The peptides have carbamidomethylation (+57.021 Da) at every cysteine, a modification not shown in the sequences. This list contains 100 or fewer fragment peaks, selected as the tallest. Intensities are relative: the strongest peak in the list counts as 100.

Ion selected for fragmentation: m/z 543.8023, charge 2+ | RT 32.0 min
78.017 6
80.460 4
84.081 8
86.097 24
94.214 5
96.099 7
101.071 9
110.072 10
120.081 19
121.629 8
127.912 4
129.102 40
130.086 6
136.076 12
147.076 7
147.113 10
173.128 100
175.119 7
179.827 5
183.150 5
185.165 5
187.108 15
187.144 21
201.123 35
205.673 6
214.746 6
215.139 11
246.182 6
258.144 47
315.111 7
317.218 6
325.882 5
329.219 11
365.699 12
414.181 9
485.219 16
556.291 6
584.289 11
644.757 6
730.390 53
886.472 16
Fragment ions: y_1 147.113, y_2 246.182, y_3 317.218, y_7 730.390, y_7(2+) 365.699, y_9 886.472, b_2 201.123, b_3 258.144, y_1-H2O 129.102, y_1-NH3 130.086, a_2 173.128, int. PCG 315.111, int. GVPC 414.181, int. PCGVA 485.219, int. PCGVAV 584.289, imm K-NH3 84.081
Top hit: TVGVPCGVAVK (prob. 0.99)
Molecular formula: C47H83N13O14S | Error: -0.2 ppm | Backbone bonds with an ion: 6 of 10 | Protein: Saccharopine dehydrogenase [NADP(+), L-glutamate-forming] (ASPBRDRAFT_75673, A0A1L9UHD6) | Position in protein: 397-407 | Taxon: Aspergillus brasiliensis | Stretches of unproven order: T1-V2, P5-V8

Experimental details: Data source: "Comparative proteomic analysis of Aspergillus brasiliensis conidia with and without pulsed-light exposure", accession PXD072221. Sampled organism(s): Aspergillus brasiliensis CBS 101740. Sample conditions: strain: CBS 101740; material: conidia; treatment: pulsed light; dose: 1.24 J/cm2. Digested with trypsin. Instrument for these spectra: Q Exactive HF.